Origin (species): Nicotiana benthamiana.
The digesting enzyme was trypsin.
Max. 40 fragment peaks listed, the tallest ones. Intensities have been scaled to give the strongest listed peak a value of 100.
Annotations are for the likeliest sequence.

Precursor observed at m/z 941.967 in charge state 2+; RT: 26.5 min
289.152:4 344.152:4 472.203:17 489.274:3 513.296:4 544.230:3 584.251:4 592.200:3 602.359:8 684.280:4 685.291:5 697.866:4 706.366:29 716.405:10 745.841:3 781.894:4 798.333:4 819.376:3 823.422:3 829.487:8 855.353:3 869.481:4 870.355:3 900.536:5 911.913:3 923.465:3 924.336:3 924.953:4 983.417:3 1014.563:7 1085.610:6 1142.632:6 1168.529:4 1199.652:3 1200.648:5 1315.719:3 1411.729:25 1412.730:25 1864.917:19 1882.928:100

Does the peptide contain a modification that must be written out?
No.

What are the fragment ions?
489.27	y4
602.36	y5
716.41	y6
829.49	y7
900.54	y8
1014.56	y9
1085.61	y10
1142.63	y11
1199.65	y12
1411.73	y14
706.37	y14++
344.15	b3
472.20	b4
684.28	b6
798.33	b8
983.42	b10
697.87	y14-NH3++
1882.93	precursor
1412.73	y14 iso1

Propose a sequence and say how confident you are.
IDDQPDGGANALNINSLR
Confidence: 0.99